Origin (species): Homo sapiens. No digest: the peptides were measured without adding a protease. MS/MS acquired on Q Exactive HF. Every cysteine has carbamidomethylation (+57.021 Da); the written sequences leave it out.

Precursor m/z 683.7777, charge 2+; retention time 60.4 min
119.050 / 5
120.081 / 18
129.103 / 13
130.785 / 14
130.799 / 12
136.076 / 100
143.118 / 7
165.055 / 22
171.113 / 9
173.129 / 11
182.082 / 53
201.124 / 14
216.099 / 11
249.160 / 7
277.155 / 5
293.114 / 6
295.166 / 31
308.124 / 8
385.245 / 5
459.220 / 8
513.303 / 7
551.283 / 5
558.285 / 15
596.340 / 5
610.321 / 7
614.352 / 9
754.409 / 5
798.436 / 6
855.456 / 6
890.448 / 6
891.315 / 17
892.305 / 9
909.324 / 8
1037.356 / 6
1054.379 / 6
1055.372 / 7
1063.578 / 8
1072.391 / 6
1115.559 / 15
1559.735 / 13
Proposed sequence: NTEDSSMSGYLY, probability 0.90
Elemental formula: C57H83N13O24S
Calculated monoisotopic mass: 1365.5395 Da
Precursor mass error: +1.0 ppm
Bond coverage: 4 of 11
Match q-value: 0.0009
Source protein: FYVE, RhoGEF and PH domain-containing protein 6 (FGD6, Q6ZV73)
Position in protein: 1330-1341
Organism: Homo sapiens
Measured neutral mass: 1365.541 Da
Stretches of unproven order: N1-T2, E3-G9
Fragment matches:
119.050 / 5 (unassigned)
120.081 / 18 (unassigned)
129.103 / 13 (unassigned)
130.785 / 14 (unassigned)
130.799 / 12 (unassigned)
136.076 / 100 (Imm-Y)
143.118 / 7 (unassigned)
165.055 / 22 (unassigned)
171.113 / 9 (unassigned)
173.129 / 11 (unassigned)
182.082 / 53 (y1)
201.124 / 14 (unassigned)
216.099 / 11 (b2)
249.160 / 7 (unassigned)
277.155 / 5 (y2-H2O)
293.114 / 6 (unassigned)
295.166 / 31 (y2)
308.124 / 8 (internal-SGY)
385.245 / 5 (unassigned)
459.220 / 8 (unassigned)
513.303 / 7 (unassigned)
551.283 / 5 (unassigned)
558.285 / 15 (unassigned)
596.340 / 5 (unassigned)
610.321 / 7 (unassigned)
614.352 / 9 (unassigned)
754.409 / 5 (unassigned)
798.436 / 6 (unassigned)
855.456 / 6 (unassigned)
890.448 / 6 (unassigned)
891.315 / 17 (b9-H2O)
892.305 / 9 (b9-NH3)
909.324 / 8 (b9)
1037.356 / 6 (unassigned)
1054.379 / 6 (b10-H2O)
1055.372 / 7 (b10-NH3)
1063.578 / 8 (unassigned)
1072.391 / 6 (b10)
1115.559 / 15 (unassigned)
1559.735 / 13 (unassigned)